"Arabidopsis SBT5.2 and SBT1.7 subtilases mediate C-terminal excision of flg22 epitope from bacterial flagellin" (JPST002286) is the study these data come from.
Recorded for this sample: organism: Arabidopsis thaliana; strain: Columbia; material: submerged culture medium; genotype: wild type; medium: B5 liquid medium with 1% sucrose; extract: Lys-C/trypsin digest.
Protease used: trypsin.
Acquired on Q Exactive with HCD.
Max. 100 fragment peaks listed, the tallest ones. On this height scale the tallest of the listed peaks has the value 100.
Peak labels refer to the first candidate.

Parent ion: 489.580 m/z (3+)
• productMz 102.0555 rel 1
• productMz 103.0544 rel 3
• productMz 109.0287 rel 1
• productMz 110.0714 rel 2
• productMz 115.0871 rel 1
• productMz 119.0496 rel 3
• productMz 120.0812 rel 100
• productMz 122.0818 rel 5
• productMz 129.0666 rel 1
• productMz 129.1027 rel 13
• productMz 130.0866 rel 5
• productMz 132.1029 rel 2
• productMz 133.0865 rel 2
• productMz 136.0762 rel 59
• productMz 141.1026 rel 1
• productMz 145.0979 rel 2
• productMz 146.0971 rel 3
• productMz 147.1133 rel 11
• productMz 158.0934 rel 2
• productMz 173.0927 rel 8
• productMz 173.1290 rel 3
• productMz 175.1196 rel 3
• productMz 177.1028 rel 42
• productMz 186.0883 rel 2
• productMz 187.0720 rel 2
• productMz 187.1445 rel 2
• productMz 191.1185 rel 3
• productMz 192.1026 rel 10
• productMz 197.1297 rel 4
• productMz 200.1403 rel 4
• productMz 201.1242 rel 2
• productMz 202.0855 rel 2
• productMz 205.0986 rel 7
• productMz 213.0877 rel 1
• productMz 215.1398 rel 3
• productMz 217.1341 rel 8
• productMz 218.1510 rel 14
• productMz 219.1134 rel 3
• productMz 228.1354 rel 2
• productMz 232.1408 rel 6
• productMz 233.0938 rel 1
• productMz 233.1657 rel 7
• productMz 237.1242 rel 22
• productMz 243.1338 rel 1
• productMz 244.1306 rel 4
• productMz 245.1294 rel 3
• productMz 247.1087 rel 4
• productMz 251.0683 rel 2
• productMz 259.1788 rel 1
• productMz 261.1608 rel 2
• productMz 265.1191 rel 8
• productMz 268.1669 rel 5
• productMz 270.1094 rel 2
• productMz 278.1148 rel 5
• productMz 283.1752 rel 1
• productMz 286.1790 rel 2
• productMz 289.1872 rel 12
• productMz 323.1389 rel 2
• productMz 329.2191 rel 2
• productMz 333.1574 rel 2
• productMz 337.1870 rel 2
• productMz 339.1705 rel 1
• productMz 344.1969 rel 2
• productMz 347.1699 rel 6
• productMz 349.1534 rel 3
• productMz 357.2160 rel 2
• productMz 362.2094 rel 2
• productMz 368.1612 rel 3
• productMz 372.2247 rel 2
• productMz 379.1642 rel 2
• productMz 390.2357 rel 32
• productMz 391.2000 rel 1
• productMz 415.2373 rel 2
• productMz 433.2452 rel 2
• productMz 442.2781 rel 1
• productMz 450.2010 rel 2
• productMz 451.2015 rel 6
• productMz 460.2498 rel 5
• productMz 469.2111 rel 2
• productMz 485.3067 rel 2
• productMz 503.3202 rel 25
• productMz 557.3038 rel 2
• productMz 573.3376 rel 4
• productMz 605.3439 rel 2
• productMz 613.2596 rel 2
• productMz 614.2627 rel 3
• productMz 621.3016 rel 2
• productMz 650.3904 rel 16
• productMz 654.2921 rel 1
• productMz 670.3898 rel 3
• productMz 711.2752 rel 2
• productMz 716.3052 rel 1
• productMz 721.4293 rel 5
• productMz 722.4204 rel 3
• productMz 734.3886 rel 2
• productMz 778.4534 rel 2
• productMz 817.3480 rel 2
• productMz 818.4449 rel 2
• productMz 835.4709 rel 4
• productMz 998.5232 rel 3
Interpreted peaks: y1 (147.1133), y2 (218.1510), y3 (289.1872), y3^2 (145.0979), y4 (390.2357), y5 (503.3202), y6 (650.3904), y7 (721.4293), y8 (835.4709), b2 (205.0986), b3 (368.1612), b4 (469.2111), b7 (817.3480), y1-H2O (129.1027), y1-NH3 (130.0866), y2-H2O (200.1403), y2-NH3 (201.1242), y4-H2O (372.2247), y5-H2O (485.3067), y8-NH3 (818.4449), b4-H2O (451.2015), b5-H2O (614.2627), a2 (177.1028), internal NA-CO (158.0934), internal TA (173.0927), internal NA (186.0883), internal IT-CO (187.1445), internal AF-CO (191.1185), internal IT-H2O (197.1297), internal IT (215.1398), internal AF (219.1134), internal FI-CO (233.1657), internal YT-CO (237.1242), internal TAA (244.1306), internal YT-H2O (247.1087), internal FI (261.1608), internal YT (265.1191), internal ITA-H2O (268.1669), internal YN (278.1148), internal ITA (286.1790), internal NAF (333.1574), internal FIT-H2O (344.1969), internal YNA (349.1534), internal ITAA (357.2160), internal FIT (362.2094), internal TYN (379.1642), internal AFIT (433.2452), internal TYNA (450.2010), Imm-F (120.0812), Imm-Y (136.0762)
Sequence: GFYTYNAFITAAK 0.99
Formula: C71H99N15O19
Theoretical neutral mass: 1465.7242 Da
Matched intensity: 79%
Bonds covered: 11 of 12
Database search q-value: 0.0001
Measured neutral mass: 1465.718 Da
Residues the ladder does not order: G1-F2